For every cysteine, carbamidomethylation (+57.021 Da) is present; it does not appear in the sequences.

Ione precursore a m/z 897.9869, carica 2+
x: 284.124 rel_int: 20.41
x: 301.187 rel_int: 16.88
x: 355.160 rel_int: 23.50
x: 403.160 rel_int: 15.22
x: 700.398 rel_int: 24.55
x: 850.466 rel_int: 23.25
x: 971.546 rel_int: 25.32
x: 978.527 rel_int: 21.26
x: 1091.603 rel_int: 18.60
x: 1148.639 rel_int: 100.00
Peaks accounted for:
- 301.187: y(3)
- 850.466: y(8)
- 978.527: y(9)
- 1091.603: y(10)
- 1148.639: y(11)
Top candidate: IGFDTLGLQTYLTAGPK, 90%
Modified residues: none
Elemental formula: C83H131N19O25
Theoretical neutral mass: 1793.9564 Da
Explained intensity: 62%
Cleavages seen: 5 of 16
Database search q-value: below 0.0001
Measured neutral mass: 1793.959 Da

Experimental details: Sampled organism(s): Microbacterium sp. Conditions of this sample: strain: Viu2A. Proteins were subjected to digestion with trypsin. Data acquired on Q Exactive HF.